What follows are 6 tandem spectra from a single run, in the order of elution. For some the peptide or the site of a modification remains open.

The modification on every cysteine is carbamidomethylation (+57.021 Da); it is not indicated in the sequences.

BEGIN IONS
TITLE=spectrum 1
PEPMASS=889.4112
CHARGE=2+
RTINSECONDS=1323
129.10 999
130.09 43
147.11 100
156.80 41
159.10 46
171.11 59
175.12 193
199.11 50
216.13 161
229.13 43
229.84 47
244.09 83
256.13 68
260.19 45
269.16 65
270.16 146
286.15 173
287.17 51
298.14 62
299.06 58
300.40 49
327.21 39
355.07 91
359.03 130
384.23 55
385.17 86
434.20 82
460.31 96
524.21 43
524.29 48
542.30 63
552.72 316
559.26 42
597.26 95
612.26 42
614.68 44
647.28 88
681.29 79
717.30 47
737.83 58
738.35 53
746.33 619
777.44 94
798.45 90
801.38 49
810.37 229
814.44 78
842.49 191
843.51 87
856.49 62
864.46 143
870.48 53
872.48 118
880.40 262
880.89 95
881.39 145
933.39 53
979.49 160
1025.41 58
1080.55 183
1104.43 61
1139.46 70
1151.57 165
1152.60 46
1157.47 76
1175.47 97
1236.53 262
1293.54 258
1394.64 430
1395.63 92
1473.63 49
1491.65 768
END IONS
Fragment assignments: 175.12 (y1 +R), 434.20 (y4 +GSD), 597.26 (y5 +Y), 880.40 (y7 +PW), 1139.46 (y10 +S[Formyl]GS), 1236.53 (y11 +P), 1293.54 (y12 +G), 647.28 (y12++), 1491.65 (y14 +PT), 746.33 (y14++), 810.37 (y15++ +K), 287.17 (b3 +ASK), 384.23 (b4 +P), 542.30 (b6 +TG), 1473.63 (y14-H2O), 801.38 (y15-H2O++), 269.16 (b3-H2O), 524.29 (b6-H2O), 881.39 (b10-NH3), 880.89 (precursor-NH3++), 256.13 (internal PTG)
What it could be:
  ASKPTGPS[Formyl]GSPWYGSDR - tentative, 45%
  ASKPTGPSGS[Formyl]PWYGSDR - tentative, 45%
Positional isomers that this scan does not fully resolve.

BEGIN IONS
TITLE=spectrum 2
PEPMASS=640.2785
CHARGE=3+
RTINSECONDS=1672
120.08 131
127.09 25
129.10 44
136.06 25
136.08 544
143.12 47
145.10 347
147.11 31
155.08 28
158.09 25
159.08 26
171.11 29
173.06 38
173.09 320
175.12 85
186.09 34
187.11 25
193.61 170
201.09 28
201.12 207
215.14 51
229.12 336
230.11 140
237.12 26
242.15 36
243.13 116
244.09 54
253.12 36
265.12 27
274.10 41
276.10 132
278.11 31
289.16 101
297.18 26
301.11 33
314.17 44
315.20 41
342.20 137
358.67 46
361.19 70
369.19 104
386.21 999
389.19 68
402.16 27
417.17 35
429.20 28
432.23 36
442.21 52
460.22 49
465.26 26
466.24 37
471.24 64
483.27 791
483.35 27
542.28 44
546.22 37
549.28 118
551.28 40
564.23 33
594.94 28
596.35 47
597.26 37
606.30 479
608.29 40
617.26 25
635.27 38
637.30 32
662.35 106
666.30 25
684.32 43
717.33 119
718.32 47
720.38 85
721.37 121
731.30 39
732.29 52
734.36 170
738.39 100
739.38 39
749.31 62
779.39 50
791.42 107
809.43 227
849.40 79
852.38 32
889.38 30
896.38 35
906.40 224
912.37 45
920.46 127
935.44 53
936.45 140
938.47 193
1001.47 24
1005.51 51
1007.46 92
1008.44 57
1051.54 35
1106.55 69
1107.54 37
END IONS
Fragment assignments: 175.12 (y1 +R), 289.16 (y3 +GG), 386.21 (y4 +P), 193.61 (y4++), 549.28 (y5 +Y), 606.30 (y6 +G), 734.36 (y7 +Q), 849.40 (y8 +D), 906.40 (y9 +G), 1007.46 (y10 +T), 173.09 (b2 +TA), 417.17 (b4 +EN[Deamidated]), 564.23 (b5 +F), 635.27 (b6 +A), 749.31 (b7 +N), 912.37 (b8 +Y), 158.09 (y1-NH3), 369.19 (y4-NH3), 717.33 (y7-NH3), 889.38 (y9-NH3), 155.08 (b2-H2O), 546.22 (b5-H2O), 617.26 (b6-H2O), 731.30 (b7-H2O), 732.29 (b7-NH3), 145.10 (a2), 159.08 (internal TG), 173.06 (internal GD), 186.09 (internal AN), 201.09 (internal AE), 237.12 (internal YT-CO), 244.09 (internal DQ), 265.12 (internal YT), 274.10 (internal TGD), 278.11 (internal NY), 301.11 (internal GDQ), 402.16 (internal TGDQ), 120.08 (imm F), 136.08 (imm Y)
What it could be:
  TAEN[Deamidated]FANYTGDQGYPGGR - firm, 98%
Intensity explained: 50%; Order not fixed by the main ion series: T1-A2, E3-N4

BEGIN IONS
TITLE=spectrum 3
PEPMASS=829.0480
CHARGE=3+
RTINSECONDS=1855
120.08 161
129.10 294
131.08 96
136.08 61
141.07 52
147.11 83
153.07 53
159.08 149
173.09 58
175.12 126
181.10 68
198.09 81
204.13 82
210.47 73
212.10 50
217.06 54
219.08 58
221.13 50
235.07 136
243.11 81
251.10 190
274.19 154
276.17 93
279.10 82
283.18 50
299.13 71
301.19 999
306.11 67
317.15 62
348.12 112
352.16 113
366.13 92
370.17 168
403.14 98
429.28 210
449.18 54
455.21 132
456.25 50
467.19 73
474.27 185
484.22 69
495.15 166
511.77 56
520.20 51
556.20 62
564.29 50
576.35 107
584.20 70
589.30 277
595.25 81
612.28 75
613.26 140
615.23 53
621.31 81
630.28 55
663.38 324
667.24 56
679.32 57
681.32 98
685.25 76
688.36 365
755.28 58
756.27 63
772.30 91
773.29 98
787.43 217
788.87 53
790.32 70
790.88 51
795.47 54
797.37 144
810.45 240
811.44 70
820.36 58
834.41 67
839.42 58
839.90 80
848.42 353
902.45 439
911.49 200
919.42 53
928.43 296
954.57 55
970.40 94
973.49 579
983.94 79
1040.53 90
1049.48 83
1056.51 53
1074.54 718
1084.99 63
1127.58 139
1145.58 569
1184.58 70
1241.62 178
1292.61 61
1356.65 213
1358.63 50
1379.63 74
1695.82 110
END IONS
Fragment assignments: 147.11 (y1 +K), 204.13 (y2 +G), 301.19 (y3 +P), 429.28 (y4 +K), 576.35 (y5 +F), 663.38 (y6 +S), 810.45 (y7 +F), 911.49 (y8 +T), 456.25 (y8++), 1040.53 (y9 +E), 1127.58 (y10 +S), 564.29 (y10++), 1184.58 (y11 +G), 1241.62 (y12 +G), 621.31 (y12++), 1356.65 (y13 +D), 1695.82 (y16 +PT[Formyl]I), 848.42 (y16++), 928.43 (y17++ +C), 1049.48 (y19++ +NQ), 1084.99 (y20++ +A), 159.08 (b2 +GT), 317.15 (b4 +GT), 630.28 (b7 +ANQ), 790.32 (b8 +C), 129.10 (y1-H2O), 283.18 (y3-H2O), 511.77 (y9-H2O++), 790.88 (y15-H2O++), 839.42 (y16-H2O++), 839.90 (y16-NH3++), 919.42 (y17-H2O++), 983.94 (y18-NH3++), 141.07 (b2-H2O), 198.09 (b3-H2O), 299.13 (b4-H2O), 370.17 (b5-H2O), 484.22 (b6-H2O), 612.28 (b7-H2O), 613.26 (b7-NH3), 772.30 (b8-H2O), 773.29 (b8-NH3), 131.08 (a2), 173.09 (internal TA), 243.11 (internal NQ), 276.17 (internal FK), 403.14 (internal NQC), 455.21 (internal PT[Formyl]ID), 120.08 (imm F)
What it could be:
  GTGTANQCPT[Formyl]IDGGSETFSFKPGK - fair, 80%

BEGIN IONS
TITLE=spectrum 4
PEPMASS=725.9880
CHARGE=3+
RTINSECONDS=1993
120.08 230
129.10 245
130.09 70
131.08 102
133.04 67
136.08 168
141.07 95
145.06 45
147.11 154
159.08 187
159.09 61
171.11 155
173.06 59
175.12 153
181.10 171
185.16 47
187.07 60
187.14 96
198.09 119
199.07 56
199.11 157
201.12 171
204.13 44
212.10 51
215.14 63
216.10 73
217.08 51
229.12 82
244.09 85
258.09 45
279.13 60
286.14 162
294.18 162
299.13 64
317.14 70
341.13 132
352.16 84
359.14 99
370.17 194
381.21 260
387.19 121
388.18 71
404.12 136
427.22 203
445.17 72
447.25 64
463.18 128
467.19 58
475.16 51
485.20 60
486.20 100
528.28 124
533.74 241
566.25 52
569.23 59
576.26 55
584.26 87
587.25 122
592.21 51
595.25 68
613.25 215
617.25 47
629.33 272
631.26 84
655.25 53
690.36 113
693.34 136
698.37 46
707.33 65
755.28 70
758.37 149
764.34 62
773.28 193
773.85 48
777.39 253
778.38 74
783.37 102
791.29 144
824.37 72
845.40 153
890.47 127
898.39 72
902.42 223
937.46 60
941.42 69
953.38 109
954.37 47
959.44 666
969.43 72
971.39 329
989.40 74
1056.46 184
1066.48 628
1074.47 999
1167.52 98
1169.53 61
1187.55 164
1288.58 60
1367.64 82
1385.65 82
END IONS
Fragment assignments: 147.11 (y1 +K), 294.18 (y2 +F), 381.21 (y3 +S), 528.28 (y4 +F), 629.33 (y5 +T), 758.37 (y6 +E), 845.40 (y7 +S), 902.42 (y8 +G), 959.44 (y9 +G), 1074.47 (y10 +D), 1187.55 (y11 +I), 1288.58 (y12 +T), 1385.65 (y13 +P), 693.34 (y13++), 159.08 (b2 +GT), 216.10 (b3 +G), 317.14 (b4 +T), 388.18 (b5 +A), 631.26 (b7 +N[Deamidated]Q), 791.29 (b8 +C), 989.40 (b10 +PT), 129.10 (y1-H2O), 130.09 (y1-NH3), 941.42 (y9-H2O), 1056.46 (y10-H2O), 1169.53 (y11-H2O), 1367.64 (y13-H2O), 764.34 (y14-H2O++), 141.07 (b2-H2O), 198.09 (b3-H2O), 299.13 (b4-H2O), 370.17 (b5-H2O), 485.20 (b6-H2O), 613.25 (b7-H2O), 773.28 (b8-H2O), 971.39 (b10-H2O), 131.08 (a2), 145.06 (internal GS), 171.11 (internal PT-CO), 173.06 (internal DG), 181.10 (internal PT-H2O), 187.07 (internal AN[Deamidated]), 187.14 (internal TI-CO), 199.07 (internal SE-H2O), 199.11 (internal PT), 201.12 (internal ID-CO), 215.14 (internal TI), 217.08 (internal SE), 229.12 (internal ID), 244.09 (internal N[Deamidated]Q), 258.09 (internal CP), 286.14 (internal IDG), 341.13 (internal CPT-H2O), 359.14 (internal CPT), 387.19 (internal TIDG), 404.12 (internal N[Deamidated]QC), 427.22 (internal PTID), 475.16 (internal AN[Deamidated]QC), 120.08 (imm F), 133.04 (imm C(cam))
What it could be:
  GTGTAN[Deamidated]QCPTIDGGSETFSFK - fair, 80%
  GTGTANQ[Deamidated]CPTIDGGSETFSFK - speculative, 15%
Positional isomers that this scan does not fully resolve.

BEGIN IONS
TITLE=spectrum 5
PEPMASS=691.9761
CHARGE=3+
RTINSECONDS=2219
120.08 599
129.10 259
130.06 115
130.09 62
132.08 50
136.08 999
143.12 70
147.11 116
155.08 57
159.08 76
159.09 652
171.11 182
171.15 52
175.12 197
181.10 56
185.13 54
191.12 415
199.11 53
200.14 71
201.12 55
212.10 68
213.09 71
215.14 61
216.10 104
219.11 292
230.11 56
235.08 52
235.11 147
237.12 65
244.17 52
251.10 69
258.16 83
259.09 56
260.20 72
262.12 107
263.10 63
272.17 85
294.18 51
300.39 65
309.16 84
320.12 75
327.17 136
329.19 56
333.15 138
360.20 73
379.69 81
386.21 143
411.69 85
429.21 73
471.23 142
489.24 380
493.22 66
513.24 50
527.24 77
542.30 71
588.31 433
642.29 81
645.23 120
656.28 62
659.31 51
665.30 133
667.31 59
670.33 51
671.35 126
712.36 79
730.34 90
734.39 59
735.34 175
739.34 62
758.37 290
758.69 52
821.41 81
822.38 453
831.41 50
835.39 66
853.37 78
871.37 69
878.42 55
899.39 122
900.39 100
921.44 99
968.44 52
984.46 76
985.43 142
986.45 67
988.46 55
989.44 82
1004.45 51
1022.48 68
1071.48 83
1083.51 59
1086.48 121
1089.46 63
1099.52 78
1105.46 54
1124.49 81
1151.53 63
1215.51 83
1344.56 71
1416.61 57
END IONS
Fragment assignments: 175.12 (y1 +R), 360.20 (y3 +AN), 489.24 (y4 +T[Formyl]), 588.31 (y5 +V), 735.34 (y6 +M[Oxidation]), 822.38 (y7 +S), 411.69 (y7++), 985.43 (y8 +Y), 493.22 (y8++), 1086.48 (y9 +T), 1215.51 (y10 +E), 1344.56 (y11 +E), 871.37 (y15++), 219.11 (b2 +AF), 333.15 (b3 +N), 659.31 (b6 +PTQ), 730.34 (b7 +A), 1089.46 (b10 +EET), 471.23 (y4-H2O), 671.35 (y6-CH4SO), 758.37 (y7-CH4SO), 379.69 (y7-CH4SO++), 921.44 (y8-CH4SO), 1022.48 (y9-CH4SO), 513.24 (b5-H2O), 642.29 (b6-NH3), 1071.48 (b10-H2O), 191.12 (a2), 171.11 (internal PT-CO), 181.10 (internal PT-H2O), 199.11 (internal PT), 212.10 (internal NP), 230.11 (internal TQ), 251.10 (internal YS), 259.09 (internal EE), 262.12 (internal FN), 309.16 (internal PTQ-H2O), 327.17 (internal PTQ), 527.24 (internal PTQAE), 656.28 (internal PTQAEE), 120.08 (imm F), 136.08 (imm Y)
What it could be:
  AFNPTQAEETYSM[Oxidation]VT[Formyl]ANR - good, 90%
Intensity explained: 58%; Order not fixed by the main ion series: A1-F2, P4-Q6, A16-N17

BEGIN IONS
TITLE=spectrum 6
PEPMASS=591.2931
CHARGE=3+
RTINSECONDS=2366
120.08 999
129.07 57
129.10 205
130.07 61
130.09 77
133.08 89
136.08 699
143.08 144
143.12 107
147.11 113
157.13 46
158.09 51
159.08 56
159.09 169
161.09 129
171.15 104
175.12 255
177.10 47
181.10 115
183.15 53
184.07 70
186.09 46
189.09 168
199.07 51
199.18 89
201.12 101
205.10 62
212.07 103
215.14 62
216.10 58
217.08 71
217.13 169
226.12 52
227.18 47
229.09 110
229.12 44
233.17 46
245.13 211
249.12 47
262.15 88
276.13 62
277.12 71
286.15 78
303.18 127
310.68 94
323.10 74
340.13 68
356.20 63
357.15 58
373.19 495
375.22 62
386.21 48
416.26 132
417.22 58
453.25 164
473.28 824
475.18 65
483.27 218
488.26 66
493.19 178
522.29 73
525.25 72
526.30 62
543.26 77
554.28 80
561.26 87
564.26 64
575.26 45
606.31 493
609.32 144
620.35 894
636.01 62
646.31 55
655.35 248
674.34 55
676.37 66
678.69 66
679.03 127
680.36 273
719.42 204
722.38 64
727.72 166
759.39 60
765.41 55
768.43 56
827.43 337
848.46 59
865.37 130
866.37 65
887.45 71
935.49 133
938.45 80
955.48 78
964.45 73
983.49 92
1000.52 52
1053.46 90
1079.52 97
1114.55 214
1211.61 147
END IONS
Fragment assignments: 175.12 (y1 +R), 303.18 (y2 +Q), 416.26 (y3 +I), 473.28 (y4 +G), 620.35 (y5 +F), 310.68 (y5++), 719.42 (y6 +V), 848.46 (y7 +E), 935.49 (y8 +S), 1211.61 (y10 +P[Oxidation]Y), 606.31 (y10++), 189.09 (b2 +ST), 561.26 (b5 +PFQ), 1053.46 (b9), 158.09 (y1-NH3), 286.15 (y2-NH3), 543.26 (b5-H2O), 161.09 (a2), 177.10 (internal FG-CO), 199.07 (internal SE-H2O), 201.12 (internal EV-CO), 205.10 (internal FG), 217.08 (internal SE), 217.13 (internal PF-CO), 229.12 (internal EV), 245.13 (internal PF), 249.12 (internal P[Oxidation]Y-CO), 276.13 (internal FQ), 277.12 (internal P[Oxidation]Y), 373.19 (internal PFQ), 493.19 (internal P[Oxidation]YSE), 120.08 (imm F), 136.08 (imm Y)
What it could be:
  STPFQP[Oxidation]YSEVFGIQR - speculative, 35%
  STPFQP[Oxidation]YSEVFGLQR - speculative, 35%
The sequence fits with Ile and with Leu.

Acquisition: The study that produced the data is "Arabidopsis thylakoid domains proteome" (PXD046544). Origin (species): Arabidopsis thaliana. The study maps the protein composition of thylakoid membrane domains (grana, grana margins or connecting domain, curvature, stroma lamellae) in Arabidopsis. Thylakoids were fractionated by digitonin solubilisation and differential centrifugation, and fractions were analysed by shotgun proteomics. The two runs here are a grana and a stroma lamellae fraction. Thylakoids from rosettes solubilised with digitonin, fractions pelleted by differential centrifugation; short SDS-PAGE, in-gel trypsin digestion; C18 nanoLC 60 min gradient, Q Exactive HF data-dependent MS/MS, iRT peptides spiked. Sample details: strain: Col-0; genotype: wild type; material: thylakoid grana fraction. Proteolysis: trypsin. Fragment ions were generated by HCD.